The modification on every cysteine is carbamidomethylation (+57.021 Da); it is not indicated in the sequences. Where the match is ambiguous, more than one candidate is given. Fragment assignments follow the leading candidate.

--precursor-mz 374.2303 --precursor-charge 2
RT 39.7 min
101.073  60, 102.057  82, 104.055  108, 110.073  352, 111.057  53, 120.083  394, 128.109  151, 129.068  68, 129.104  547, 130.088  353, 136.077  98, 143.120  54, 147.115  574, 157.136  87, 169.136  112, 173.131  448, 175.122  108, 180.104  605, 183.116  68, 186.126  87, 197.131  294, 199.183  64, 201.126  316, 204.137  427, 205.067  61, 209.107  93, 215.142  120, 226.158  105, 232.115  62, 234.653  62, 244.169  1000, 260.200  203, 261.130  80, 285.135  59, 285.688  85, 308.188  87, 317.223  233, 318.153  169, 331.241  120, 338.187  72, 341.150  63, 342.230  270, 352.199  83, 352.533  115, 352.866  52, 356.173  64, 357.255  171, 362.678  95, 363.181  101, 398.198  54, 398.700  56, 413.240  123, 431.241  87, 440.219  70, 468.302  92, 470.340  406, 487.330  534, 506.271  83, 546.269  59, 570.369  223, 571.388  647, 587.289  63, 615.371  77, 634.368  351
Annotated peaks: 147.115 -> y1, 204.137 -> y2, 317.223 -> y3, 487.330 -> y5, 244.169 -> y5^2, 634.368 -> y6, 261.130 -> b2, 318.153 -> b3, 431.241 -> b4, 129.104 -> y1-H2O, 130.088 -> y1-NH3, 186.126 -> y2-H2O, 570.369 -> y6-CH4SO, 197.131 -> b2-CH4SO, 342.230 -> parent-CH4SO^2, 104.055 -> immonium M
Rank 1: LM[Oxidation]GLLGK, probability 99%
PTMs: oxidation on M2; Explained intensity: 44%; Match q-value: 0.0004; Measured neutral mass: 746.446 Da

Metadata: Proteolytic enzyme: trypsin. The fragmentation method was HCD, and the measurements were made on Q Exactive HF-X.